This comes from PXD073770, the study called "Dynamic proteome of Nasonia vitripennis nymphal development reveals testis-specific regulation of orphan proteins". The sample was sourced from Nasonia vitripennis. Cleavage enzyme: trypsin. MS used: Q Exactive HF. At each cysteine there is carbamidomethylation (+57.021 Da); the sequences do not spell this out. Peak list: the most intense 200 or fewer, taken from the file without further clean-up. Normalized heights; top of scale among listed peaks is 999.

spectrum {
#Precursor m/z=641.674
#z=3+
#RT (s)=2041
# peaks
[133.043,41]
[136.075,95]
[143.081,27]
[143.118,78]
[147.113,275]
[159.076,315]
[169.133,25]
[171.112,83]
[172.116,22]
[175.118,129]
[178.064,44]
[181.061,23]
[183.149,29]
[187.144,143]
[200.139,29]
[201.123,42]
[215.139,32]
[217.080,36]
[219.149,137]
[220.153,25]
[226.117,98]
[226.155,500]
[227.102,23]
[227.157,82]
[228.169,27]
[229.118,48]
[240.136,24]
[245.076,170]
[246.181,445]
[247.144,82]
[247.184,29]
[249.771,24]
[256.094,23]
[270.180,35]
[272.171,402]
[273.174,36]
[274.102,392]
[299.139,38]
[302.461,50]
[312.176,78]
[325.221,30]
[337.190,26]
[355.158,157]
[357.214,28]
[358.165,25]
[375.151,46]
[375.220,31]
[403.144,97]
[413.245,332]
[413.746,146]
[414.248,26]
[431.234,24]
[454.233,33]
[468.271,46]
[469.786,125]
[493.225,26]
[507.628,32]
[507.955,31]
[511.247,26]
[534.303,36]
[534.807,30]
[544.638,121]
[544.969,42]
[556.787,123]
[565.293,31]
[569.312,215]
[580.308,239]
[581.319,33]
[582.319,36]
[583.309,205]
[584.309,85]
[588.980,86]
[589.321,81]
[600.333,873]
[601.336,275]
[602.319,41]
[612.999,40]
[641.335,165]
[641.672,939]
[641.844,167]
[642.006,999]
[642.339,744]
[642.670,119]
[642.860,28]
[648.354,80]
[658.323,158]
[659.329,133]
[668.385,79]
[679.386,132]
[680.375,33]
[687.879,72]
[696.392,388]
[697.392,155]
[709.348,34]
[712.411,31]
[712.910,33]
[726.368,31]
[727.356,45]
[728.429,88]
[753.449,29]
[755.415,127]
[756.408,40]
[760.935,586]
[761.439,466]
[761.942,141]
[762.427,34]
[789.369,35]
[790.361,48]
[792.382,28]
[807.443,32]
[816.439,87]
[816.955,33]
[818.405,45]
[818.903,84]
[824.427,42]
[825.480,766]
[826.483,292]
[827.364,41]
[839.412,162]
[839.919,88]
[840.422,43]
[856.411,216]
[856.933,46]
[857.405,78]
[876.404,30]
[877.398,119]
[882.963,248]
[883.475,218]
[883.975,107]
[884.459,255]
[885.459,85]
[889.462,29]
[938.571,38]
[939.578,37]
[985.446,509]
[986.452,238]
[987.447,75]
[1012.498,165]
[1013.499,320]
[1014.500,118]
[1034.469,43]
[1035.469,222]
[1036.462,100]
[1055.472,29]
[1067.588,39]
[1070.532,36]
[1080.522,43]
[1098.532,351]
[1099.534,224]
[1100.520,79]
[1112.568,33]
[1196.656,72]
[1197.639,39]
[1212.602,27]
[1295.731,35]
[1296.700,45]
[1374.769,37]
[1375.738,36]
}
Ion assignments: y1 +K 147.113, y2 +V 246.181, y3 +E 375.220, y5 +PQ 600.333, y6 +K 728.429, y7 +P 825.480, y7++ 413.245, y8 +L 938.571, y8++ 469.786, y9++ +E 534.303, y10 +E 1196.656, y11 +V 1295.731, y11++ 648.354, y12++ +K 712.411, y13++ +P 760.935, y15++ +DE 882.963, y15+++ 588.980, b2 +SA 159.076, b3 +D 274.102, b4 +E 403.144, b7 +PKV 727.356, b8 +E 856.411, b9 +E 985.446, b9++ 493.225, b10 +L 1098.532, b15++ 839.412, y2-H2O 228.169, y3-H2O 357.214, y5-H2O 582.319, y5-NH3 583.309, y14-NH3++ 816.955, b3-H2O 256.094, b7-H2O 709.348, b10-H2O 1080.522, a4 375.151, a10 1070.532, parent+++ 641.672, int. VE-CO 201.123, int. DE-CO 217.080, int. PQ 226.117, int. PK 226.155, int. EP 227.102, int. VE 229.118, int. DE 245.076, int. PKV 325.221, int. PQE 355.158, int. PKPQE 580.308, int. PKVEEL 696.392, int. PK M+1 227.157, y2 M+1 247.184, y7++ M+1 413.746, y7++ M+2 414.248, y9++ M+1 534.807, y5-NH3 M+1 584.309, y5 M+1 601.336, parent+++ M+1 642.006, parent+++ M+2 642.339, parent+++ M+3 642.670, int. PKVEEL M+1 697.392, y12++ M+1 712.910, y13++ M+1 761.439, y13++ M+2 761.942, y7 M+1 826.483, b15++ M+1 839.919, b15++ M+2 840.422, y8 M+1 939.578, b9 M+1 986.452, b9 M+2 987.447, b10 M+1 1099.534
Putative peptide: SADEPKVEELPKPQEVK (99%)
Chemical formula: C84H139N21O30 | Calculated monoisotopic mass: 1921.9997 Da | Explained intensity: 67%